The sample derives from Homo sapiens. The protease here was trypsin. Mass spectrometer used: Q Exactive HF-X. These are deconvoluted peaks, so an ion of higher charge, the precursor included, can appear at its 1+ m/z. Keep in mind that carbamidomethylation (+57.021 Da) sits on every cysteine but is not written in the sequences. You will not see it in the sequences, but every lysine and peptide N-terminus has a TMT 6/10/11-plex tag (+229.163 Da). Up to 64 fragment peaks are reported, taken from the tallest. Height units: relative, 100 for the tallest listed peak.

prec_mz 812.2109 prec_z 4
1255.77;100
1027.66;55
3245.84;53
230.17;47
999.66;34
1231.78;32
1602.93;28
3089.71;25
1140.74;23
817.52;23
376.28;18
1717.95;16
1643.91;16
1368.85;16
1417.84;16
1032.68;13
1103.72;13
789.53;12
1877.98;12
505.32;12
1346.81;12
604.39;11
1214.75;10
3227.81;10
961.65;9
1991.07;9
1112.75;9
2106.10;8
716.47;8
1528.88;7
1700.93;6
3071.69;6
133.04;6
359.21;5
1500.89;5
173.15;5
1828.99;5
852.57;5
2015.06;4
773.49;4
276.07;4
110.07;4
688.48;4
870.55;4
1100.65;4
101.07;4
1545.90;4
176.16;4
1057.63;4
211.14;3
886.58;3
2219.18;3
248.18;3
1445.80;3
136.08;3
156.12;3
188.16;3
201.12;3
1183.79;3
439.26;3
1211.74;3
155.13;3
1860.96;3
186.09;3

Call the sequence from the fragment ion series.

Since the precursor at m/z 812.2109 has charge 4+, its neutral mass is 3244.814 Da.

y ladder, read from the C-terminal end, beginning with water plus a proton (19.018):
y1 376.28: +357.26 = K(+229.16)
y2 505.32: +129.04 = E
y3 604.39: +99.07 = V
y4 961.65: +357.26 = K(+229.16)
y5 1032.68: +71.03 = A
y6 1103.72: +71.04 = A
y7 1231.78: +128.06 = Q
y8 1346.81: +115.03 = D
y9 1417.84: +71.03 = A
y10 1545.90: +128.06 = Q
y11 1602.93: +57.03 = G
y12 1717.95: +115.02 = D
y13 1877.98: +160.03 = C(+57.02)
y14 1991.07: +113.09 = L/I
y15 2106.10: +115.03 = D
y16 2219.18: +113.08 = L/I
What remains between the final y ion and the whole peptide (MH+)? 1026.64 = an unassigned stretch

b ladder as read from the N-terminus, with a proton (1.007) as the base:
b1 359.21: +358.20 = E with the terminal +229.16
b2 716.47: +357.26 = K(+229.16)
b3 817.52: +101.05 = T
b5 1027.66: +210.14 = possibly L/I + P
b6 1140.74: +113.08 = L/I
b7 1255.77: +115.03 = D
b8 1368.85: +113.08 = L/I
b9 1528.88: +160.03 = C(+57.02)
b10 1643.91: +115.03 = D
b11 1700.93: +57.02 = G
b12 1828.99: +128.06 = Q
b(n) 2015.06: +186.07 = possibly W, or A + D, or E + G

The steps fix EKT{210.14}LDLCDGQADQAAKVEK, where a mass stands for residues that they leave open. L = Leu or Ile.

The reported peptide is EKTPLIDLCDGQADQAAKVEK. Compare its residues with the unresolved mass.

210.14 Da is PL, whose residues add up to 210.137.
Peptide mass: 3244.815 Da (calculated).

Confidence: confident, 99%
Marked peaks:
101.07,immonium Q
133.04,immonium C(cam)
186.09,internal-GQ
211.14,internal-PL
230.17,cleaved tag
276.07,internal-CD
359.21,b1
376.28,y1
439.26,internal-PLID
505.32,y2
604.39,y3
688.48,a2
716.47,b2
789.53,a3
817.52,b3
961.65,y4
999.66,a5
1027.66,b5
1032.68,y5
1103.72,y6
1112.75,a6
1140.74,b6
1214.75,y7-NH3
1231.78,y7
1255.77,b7
1346.81,y8
1368.85,b8
1417.84,y9
1500.89,a9
1528.88,b9
1545.90,y10
1602.93,y11
1643.91,b10
1700.93,b11
1717.95,y12
1828.99,b12
1860.96,y13-NH3
1877.98,y13
1991.07,y14
2015.06,b14
2106.10,y15
2219.18,y16
3245.84,p